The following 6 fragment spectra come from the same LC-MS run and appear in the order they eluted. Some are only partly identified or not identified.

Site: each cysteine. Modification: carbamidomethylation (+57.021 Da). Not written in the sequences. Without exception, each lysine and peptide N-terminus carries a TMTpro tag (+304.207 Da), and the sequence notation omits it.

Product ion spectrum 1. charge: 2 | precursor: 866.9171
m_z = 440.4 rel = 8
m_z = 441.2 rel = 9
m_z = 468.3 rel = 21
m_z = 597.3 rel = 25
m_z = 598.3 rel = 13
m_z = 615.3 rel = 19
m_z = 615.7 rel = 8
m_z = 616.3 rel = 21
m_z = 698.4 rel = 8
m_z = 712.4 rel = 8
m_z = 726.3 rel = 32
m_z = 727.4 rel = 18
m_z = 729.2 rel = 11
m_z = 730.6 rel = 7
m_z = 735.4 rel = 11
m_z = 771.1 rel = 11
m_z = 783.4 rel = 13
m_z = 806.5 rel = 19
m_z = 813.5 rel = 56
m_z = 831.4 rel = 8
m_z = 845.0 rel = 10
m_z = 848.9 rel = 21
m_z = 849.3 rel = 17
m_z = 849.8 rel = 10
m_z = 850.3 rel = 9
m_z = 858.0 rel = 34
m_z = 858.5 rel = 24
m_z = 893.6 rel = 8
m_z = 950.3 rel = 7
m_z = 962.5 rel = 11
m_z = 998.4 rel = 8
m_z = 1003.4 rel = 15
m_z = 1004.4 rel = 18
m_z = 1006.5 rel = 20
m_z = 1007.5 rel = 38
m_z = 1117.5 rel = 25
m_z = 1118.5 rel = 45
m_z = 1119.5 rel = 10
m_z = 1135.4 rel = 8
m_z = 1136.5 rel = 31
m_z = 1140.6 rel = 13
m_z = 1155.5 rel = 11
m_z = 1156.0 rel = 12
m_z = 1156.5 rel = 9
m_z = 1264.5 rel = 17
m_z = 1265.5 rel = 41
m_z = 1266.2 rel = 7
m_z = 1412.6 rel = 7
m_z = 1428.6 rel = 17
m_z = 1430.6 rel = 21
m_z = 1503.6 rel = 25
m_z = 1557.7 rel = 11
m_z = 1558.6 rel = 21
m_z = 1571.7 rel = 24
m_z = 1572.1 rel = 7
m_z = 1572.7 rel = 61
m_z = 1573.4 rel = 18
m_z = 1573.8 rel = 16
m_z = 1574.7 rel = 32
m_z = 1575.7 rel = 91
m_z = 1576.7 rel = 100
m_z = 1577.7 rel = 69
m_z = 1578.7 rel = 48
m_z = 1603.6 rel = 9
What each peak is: 615.3 is y5, 950.3 is y8, 1007.5 is y9, 1136.5 is y10, 1265.5 is y11, 468.3 is b1, 597.3 is b2, 726.3 is b3, 783.4 is b4, 1003.4 is b6, 1118.5 is b7, 1430.6 is b10, 1558.6 is b11, 712.4 is y6-18, 1412.6 is b10-18, 440.4 is a1, 698.4 is a3, 858.0 is precursor-18(2+), 727.4 is b3 13C, 1119.5 is b7 13C
Interpretation: YEEGGYN(+0.98)PTNQR, low; YEEGGYNPTNQR picked at isotope +1, very low; YEEGGYNPTN(+0.98)QR, very low
The 1 Da shift has two readings: isotope or deamidation.
Protein match: DNA primase (dnaG, A0A291Q7T4)

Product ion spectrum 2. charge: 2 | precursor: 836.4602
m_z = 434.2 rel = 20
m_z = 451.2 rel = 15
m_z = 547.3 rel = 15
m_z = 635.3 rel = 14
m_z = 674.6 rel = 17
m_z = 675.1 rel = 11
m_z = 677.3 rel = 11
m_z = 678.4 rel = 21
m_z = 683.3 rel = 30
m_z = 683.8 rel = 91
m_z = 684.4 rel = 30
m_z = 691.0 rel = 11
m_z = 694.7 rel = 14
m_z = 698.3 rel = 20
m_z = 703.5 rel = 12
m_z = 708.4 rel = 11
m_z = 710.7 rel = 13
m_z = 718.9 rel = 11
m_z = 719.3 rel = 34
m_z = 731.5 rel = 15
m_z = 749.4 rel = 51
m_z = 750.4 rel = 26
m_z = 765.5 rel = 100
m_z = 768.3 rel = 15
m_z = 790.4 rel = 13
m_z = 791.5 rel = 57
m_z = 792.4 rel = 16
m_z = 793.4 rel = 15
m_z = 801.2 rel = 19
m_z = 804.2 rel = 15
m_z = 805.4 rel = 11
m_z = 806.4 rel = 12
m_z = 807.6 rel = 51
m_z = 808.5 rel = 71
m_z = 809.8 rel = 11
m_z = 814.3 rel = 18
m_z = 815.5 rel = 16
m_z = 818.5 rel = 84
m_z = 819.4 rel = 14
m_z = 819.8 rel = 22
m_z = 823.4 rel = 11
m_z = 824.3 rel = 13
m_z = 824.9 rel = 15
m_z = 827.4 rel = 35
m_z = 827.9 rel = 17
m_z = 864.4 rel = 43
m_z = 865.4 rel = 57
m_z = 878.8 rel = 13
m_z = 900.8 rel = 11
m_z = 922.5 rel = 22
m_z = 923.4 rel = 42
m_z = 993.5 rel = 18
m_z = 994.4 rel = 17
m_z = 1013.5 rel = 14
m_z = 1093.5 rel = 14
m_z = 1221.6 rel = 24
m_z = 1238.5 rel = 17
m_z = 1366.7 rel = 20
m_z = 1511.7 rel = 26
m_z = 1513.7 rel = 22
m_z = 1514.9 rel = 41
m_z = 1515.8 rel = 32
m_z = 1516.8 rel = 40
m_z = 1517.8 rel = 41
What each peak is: 451.2 is y1, 678.4 is y3, 807.6 is y4, 922.5 is y5, 434.2 is b1, 547.3 is b2, 749.4 is b4, 864.4 is b5, 993.5 is b6, 790.4 is y4-17, 731.5 is b4-18, 827.4 is precursor-18(2+), 750.4 is b4 13C
Interpretation: ELSDDEVQK picked at isotope +1, medium

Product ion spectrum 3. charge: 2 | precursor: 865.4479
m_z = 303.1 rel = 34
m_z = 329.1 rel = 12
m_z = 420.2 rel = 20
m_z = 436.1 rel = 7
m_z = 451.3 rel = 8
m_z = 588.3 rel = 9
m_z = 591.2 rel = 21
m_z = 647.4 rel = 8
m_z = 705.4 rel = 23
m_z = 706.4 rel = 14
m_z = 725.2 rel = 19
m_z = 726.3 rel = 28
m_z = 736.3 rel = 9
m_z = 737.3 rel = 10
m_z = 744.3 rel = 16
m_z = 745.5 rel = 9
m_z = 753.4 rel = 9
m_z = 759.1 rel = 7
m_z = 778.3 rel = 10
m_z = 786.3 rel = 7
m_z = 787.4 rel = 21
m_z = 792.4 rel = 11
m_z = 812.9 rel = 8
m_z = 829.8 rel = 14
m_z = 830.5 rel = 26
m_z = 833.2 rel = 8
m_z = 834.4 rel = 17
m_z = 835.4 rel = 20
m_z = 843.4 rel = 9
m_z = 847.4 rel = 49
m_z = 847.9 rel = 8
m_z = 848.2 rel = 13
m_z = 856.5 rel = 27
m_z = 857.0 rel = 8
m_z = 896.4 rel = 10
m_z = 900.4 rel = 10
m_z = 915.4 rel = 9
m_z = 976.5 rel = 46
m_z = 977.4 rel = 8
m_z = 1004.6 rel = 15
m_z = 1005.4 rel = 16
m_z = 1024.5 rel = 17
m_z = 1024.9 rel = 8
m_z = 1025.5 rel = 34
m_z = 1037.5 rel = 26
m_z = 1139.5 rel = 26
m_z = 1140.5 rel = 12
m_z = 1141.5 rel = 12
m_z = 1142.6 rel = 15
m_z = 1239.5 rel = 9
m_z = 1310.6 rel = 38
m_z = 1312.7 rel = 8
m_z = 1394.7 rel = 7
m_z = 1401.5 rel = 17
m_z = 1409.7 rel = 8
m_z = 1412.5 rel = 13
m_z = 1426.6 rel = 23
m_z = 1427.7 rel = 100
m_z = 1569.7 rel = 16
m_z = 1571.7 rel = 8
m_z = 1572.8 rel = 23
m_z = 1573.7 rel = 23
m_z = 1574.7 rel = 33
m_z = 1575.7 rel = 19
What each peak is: 303.1 is y2, 588.3 is y5, 725.2 is y6, 1024.5 is y9, 1139.5 is y10, 420.2 is b1, 705.4 is b4, 834.4 is b5, 1004.6 is b7, 1141.5 is b8, 1426.6 is b11, 976.5 is a7, 1140.5 is y10 13C
Interpretation: DAVDEAVHGLDQR picked at isotope +1, high
Intensity explained: 24%

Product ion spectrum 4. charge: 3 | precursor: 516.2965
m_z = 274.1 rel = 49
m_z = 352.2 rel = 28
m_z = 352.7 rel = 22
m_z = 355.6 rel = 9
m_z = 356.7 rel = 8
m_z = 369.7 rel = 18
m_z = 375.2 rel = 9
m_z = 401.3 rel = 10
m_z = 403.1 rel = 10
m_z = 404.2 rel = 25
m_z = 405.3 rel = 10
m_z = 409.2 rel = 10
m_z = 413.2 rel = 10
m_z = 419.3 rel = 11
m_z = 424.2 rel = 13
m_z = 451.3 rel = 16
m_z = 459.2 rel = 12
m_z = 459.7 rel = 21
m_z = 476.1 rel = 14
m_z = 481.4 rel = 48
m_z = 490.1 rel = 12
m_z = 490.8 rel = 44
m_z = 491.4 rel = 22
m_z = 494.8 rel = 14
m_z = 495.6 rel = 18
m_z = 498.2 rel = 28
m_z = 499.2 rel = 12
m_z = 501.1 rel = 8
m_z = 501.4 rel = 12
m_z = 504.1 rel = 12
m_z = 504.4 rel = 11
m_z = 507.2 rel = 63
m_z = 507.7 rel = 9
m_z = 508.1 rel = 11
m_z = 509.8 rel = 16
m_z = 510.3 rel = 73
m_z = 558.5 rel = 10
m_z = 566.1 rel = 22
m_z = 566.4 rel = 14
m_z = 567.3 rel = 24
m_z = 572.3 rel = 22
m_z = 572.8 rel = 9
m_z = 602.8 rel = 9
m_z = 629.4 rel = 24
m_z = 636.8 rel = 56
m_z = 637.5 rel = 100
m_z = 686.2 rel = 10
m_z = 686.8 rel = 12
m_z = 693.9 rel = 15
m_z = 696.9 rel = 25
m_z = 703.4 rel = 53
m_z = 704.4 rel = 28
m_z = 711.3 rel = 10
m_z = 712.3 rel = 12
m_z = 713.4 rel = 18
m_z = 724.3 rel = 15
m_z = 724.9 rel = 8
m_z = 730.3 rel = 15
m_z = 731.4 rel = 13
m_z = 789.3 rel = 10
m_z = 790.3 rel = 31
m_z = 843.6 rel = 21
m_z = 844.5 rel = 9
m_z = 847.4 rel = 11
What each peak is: 274.1 is y2, 403.1 is y3, 703.4 is y5, 352.2 is y5(2+), 459.2 is y7(2+), 494.8 is y8(2+), 404.2 is b1, 629.4 is b4, 730.3 is b5, 843.6 is b6, 490.8 is b7(2+), 636.8 is b9(2+), 510.3 is precursor-18(3+), 405.3 is b1 13C, 704.4 is y5 13C, 844.5 is b6 13C
Interpretation: VPGATLHYEVR picked at isotope +1, high
Intensity explained: 36%
Protein match: Abhydrolase, alpha/beta hydrolase fold (KY5_0113c, A0A291Q0E8)

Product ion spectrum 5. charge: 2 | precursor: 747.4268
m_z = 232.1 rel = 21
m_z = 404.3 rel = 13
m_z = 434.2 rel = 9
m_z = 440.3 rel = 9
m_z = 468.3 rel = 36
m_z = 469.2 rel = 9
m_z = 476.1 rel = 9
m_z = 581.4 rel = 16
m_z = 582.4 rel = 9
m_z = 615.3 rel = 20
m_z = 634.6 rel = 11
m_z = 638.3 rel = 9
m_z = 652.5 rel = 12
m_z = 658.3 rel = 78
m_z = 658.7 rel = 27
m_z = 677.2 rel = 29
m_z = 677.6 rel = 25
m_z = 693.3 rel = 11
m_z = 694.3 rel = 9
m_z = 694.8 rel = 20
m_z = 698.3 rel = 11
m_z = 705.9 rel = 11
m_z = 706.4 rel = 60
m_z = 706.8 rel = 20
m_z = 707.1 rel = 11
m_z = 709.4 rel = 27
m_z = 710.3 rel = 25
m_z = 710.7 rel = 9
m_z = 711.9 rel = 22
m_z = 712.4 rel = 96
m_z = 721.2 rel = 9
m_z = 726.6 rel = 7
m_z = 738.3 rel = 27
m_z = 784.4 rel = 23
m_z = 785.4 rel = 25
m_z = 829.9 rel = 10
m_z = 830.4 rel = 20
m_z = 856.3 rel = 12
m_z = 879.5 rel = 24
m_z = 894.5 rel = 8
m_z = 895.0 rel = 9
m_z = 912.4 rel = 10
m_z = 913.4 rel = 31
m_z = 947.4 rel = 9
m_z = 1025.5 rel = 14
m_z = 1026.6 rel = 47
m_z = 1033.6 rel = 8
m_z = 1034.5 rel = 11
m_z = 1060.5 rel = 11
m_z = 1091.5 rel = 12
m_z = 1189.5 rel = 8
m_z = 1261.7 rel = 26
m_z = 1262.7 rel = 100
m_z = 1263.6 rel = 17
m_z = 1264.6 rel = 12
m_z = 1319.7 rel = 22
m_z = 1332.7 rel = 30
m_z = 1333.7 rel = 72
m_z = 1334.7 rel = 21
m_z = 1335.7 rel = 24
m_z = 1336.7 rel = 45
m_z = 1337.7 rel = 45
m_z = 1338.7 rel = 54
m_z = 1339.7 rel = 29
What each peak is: 232.1 is y2, 784.4 is y8, 912.4 is y10, 1025.5 is y11, 468.3 is b1, 581.4 is b2, 638.3 is b3, 709.4 is b4, 1033.6 is b8, 1261.7 is b10, 894.5 is y10-18, 440.3 is a1, 469.2 is b1 13C
Interpretation: YLGAPGAVLDGR picked at isotope +1, medium

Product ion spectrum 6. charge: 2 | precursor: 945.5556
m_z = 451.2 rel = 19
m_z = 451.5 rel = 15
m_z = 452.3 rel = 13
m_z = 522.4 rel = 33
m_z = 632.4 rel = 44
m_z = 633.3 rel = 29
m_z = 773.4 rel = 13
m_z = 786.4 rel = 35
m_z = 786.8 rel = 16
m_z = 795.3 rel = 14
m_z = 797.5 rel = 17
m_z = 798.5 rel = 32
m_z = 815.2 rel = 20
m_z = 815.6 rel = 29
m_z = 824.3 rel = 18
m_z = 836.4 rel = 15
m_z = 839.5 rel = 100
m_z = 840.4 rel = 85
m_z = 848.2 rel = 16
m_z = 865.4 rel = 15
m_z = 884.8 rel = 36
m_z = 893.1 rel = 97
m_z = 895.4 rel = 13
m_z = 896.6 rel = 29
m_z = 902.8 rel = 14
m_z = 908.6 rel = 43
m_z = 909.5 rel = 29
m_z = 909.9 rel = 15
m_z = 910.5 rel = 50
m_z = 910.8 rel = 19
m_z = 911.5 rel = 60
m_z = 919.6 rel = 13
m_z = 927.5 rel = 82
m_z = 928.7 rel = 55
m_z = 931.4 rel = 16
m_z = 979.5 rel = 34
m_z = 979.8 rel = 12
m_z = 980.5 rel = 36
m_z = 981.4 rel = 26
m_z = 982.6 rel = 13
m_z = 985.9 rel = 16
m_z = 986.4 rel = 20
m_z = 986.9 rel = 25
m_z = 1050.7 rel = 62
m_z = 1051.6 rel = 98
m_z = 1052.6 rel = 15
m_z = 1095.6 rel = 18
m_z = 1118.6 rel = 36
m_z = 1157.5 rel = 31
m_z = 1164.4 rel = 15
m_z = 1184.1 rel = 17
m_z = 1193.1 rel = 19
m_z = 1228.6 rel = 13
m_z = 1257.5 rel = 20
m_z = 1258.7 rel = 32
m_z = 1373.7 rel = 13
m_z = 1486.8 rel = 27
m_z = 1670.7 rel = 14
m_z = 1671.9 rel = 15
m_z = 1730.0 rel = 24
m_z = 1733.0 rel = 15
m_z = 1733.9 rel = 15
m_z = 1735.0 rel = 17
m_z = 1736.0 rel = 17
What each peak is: 451.2 is y1, 839.5 is y5, 910.5 is y6, 1257.5 is y9, 632.4 is b3, 795.3 is b4, 908.6 is b5, 979.5 is b6, 1050.7 is b7, 909.5 is b5 13C
Interpretation: VLDYLAAPFGSK picked at isotope +1, high
Intensity explained: 22%
Protein match: Uncharacterized protein (KY5_7411, A0A291QL43)

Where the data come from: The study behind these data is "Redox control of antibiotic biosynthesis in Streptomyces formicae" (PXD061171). This sample is of Streptomyces formicae origin. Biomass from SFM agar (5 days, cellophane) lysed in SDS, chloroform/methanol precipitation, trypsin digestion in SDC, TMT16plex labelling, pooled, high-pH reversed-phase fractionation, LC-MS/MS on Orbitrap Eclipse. Sample details: material: whole-cell biomass; medium: SFM agar; time: 5 days growth. Proteins were digested with trypsin. Recorded with CID fragmentation (instrument: Orbitrap Eclipse). Low-resolution MS/MS; allow 0.5 m/z on fragment masses.